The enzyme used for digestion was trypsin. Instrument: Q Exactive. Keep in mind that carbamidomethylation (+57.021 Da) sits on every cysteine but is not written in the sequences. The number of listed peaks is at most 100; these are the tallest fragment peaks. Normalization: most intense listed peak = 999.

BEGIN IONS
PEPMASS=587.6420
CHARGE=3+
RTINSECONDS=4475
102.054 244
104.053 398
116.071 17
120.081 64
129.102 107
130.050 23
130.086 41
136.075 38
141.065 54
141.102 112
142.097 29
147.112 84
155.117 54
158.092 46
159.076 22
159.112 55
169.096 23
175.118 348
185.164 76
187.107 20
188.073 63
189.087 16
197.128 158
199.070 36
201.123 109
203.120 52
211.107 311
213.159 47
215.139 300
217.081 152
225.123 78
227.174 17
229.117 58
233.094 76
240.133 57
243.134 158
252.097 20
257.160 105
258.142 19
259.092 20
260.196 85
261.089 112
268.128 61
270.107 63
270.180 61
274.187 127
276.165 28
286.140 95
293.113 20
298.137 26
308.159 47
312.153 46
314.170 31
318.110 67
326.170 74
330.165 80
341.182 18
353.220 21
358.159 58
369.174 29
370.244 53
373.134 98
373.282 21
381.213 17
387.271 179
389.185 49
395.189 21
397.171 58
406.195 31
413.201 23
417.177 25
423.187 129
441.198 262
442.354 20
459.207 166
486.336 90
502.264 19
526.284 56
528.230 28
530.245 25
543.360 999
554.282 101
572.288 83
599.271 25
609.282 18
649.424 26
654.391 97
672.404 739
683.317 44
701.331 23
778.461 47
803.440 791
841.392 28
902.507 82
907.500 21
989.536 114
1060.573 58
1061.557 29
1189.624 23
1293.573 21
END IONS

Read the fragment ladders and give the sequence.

Taking the precursor at m/z 587.6420 with its charge of 3+, we get a neutral mass of 1759.904 Da.

Take water plus a proton (19.018) as the start and read the y series from the C-terminus:
y1 175.118: +156.100 = R
y2 274.187: +99.069 = V
y3 387.271: +113.084 = L/I
y4 486.336: +99.065 = V
y5 543.360: +57.024 = G
y6 672.404: +129.044 = E
y7 803.440: +131.036 = M
y8 902.507: +99.067 = V
y9 989.536: +87.029 = S
y10 1060.573: +71.037 = A
y11 1189.624: +129.051 = E
Gap between the last y ion and the whole peptide (MH+): 571.29 = residues not identified by this step

b ladder as read from the N-terminus, with a proton (1.007) as the base:
b2 243.134: +242.127 = a gap, perhaps E + L/I, or K + N
b4 459.207: +216.073 = a gap, perhaps D + T, or E + S
b5 572.288: +113.081 = L/I
b6 701.331: +129.043 = E

Combined: <gap 242.127><gap 216.073>LEASVMEGVLVR. These steps give only the mass of each gap. Read L as L or I.

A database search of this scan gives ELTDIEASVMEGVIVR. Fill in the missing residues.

EL weighs 242.127, for the gap of 242.127.
TD weighs 216.075, for the gap of 216.073.
Calculated mass 1759.903 Da; observed 1759.904 Da.

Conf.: 0.99
Fragment matches:
543.36 → y5
803.44 → y7
672.40 → y6
104.05 → Imm-M
175.12 → y1
215.14 → a2
441.20 → b4-18
102.05 → a1
387.27 → y3
459.21 → b4
243.13 → b2
217.08 → internal-TD
274.19 → y2
989.54 → y9
261.09 → internal-ME
201.12 → internal-DI-28
257.16 → y2-17
554.28 → b5-18
654.39 → y6-18
286.14 → internal-EGV
486.34 → y4
572.29 → b5
902.51 → y8
330.17 → internal-LTD
225.12 → b2-18
233.09 → internal-ME-28
185.16 → internal-VI-28
326.17 → b3-18
318.11 → internal-MEG
268.13 → internal-EGV-18
270.18 → internal-GVI
229.12 → internal-DI
358.16 → internal-DIE
1060.57 → y10
240.13 → internal-ASV-18
159.11 → internal-SV-28
141.07 → internal-AS-18
370.24 → y3-17
389.19 → internal-ASVM
213.16 → internal-VI
158.09 → y1-17
312.15 → internal-LTD-18
683.32 → b6-18
199.07 → internal-TD-18
314.17 → internal-IEA
841.39 → b8-18
417.18 → internal-VMEG
701.33 → b6
1189.62 → y11
169.10 → internal-SV-18
159.08 → internal-AS
187.11 → internal-SV
258.14 → internal-ASV
189.09 → internal-TD-28